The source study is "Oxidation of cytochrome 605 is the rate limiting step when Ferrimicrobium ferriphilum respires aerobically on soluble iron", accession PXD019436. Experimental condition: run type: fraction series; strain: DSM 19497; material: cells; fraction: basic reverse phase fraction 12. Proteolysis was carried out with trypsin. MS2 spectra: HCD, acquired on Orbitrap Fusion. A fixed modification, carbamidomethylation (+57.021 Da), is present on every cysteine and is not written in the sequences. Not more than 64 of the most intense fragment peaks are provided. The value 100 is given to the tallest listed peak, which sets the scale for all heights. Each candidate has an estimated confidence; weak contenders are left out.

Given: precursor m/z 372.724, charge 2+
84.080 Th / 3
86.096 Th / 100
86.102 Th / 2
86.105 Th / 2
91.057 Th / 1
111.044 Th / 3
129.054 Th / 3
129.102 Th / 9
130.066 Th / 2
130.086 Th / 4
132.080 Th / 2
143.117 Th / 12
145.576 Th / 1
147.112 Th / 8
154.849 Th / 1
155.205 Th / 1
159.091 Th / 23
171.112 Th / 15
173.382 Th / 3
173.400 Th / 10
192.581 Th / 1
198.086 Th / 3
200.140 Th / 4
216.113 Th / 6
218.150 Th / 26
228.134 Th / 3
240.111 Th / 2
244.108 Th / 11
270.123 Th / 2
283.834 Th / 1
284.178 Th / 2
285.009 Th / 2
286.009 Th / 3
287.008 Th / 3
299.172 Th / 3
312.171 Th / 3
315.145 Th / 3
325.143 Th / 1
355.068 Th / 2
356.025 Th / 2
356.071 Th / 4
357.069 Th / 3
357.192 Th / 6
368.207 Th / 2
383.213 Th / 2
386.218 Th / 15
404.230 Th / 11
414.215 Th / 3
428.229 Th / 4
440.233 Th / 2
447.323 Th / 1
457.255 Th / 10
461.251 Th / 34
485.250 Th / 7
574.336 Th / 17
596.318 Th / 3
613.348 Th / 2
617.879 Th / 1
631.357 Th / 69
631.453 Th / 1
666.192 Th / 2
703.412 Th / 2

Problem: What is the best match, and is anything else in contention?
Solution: LGLGWAK [99%]

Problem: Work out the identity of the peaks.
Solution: imm L/I = 86.096; y6 = 631.357; y4 = 461.251; y2 = 218.150; imm W = 159.091; y5 = 574.336; b2 = 171.112; y3-H2O = 386.218; a2 = 143.117; int. GW = 244.108; y3 = 404.230; y1-H2O = 129.102; y1 = 147.112; int. GW-CO = 216.113; int. LGW = 357.192; y1-NH3 = 130.086; y2-H2O = 200.140; int. LGWA = 428.229; int. GLG = 228.134; imm K-NH3 = 84.080; int. GLGW = 414.215; int. GWA = 315.145

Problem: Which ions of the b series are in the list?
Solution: b2.

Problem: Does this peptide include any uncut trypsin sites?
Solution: It has none.

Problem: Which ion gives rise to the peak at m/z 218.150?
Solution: The peak at m/z 218.150 is assigned to y2, which represents the last 2 residues (AK), charge 1+.

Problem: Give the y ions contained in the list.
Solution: y1, y2, y3, y4, y5 and y6.